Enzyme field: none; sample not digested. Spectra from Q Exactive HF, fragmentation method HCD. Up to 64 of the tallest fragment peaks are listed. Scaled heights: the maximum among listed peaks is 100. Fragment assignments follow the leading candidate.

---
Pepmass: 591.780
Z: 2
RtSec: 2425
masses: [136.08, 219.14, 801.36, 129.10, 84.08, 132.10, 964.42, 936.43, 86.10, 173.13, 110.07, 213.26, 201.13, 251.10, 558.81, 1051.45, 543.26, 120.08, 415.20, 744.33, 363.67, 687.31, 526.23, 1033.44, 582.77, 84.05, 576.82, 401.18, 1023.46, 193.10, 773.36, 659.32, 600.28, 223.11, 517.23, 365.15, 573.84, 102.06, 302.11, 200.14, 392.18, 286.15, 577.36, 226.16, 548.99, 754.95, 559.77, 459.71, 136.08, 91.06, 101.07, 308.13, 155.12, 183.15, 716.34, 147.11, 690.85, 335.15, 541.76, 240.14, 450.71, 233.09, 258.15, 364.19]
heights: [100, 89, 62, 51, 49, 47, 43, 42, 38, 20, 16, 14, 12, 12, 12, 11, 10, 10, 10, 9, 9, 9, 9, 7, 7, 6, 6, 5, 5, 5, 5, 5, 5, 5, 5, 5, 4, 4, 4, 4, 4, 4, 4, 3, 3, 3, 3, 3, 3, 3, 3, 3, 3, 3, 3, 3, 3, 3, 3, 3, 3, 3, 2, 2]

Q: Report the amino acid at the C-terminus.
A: That is leucine or isoleucine (L/I).

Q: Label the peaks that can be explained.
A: 132.10 (y1 +L) | 219.14 (y2 +S) | 286.15 (b2 +RE) | 415.20 (b3 +E) | 543.26 (b4 +Q) | 600.28 (b5 +G) | 687.31 (b6 +S) | 744.33 (b7 +G) | 801.36 (b8 +G) | 401.18 (b8 2+) | 964.42 (b9 +Y) | 1051.45 (b10 +S) | 526.23 (b10 2+) | 201.13 (y2-H2O) | 364.19 (y3-H2O) | 335.15 (b6-H2O 2+) | 363.67 (b7-H2O 2+) | 392.18 (b8-H2O 2+) | 1033.44 (b10-H2O) | 517.23 (b10-H2O 2+) | 659.32 (a6) | 716.34 (a7) | 773.36 (a8) | 936.43 (a9) | 1023.46 (a10) | 582.77 (precursor-H2O 2+) | 223.11 (internal YS-CO) | 233.09 (internal YS-H2O) | 251.10 (internal YS) | 308.13 (internal GYS) | 365.15 (internal SGGY) | 84.05 (E-H2O immonium) | 86.10 (L/I immonium) | 101.07 (Q immonium) | 102.06 (E immonium) | 136.08 (Y immonium)

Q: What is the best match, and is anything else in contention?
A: REEQGSGGYSL 0.99

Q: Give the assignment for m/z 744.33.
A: That peak, m/z 744.33, is b7: the first 7 residues (REEQGSG), charge 1+.

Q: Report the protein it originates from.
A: Transcription factor E2F7 (E2F7, Q96AV8), residues 433 to 443.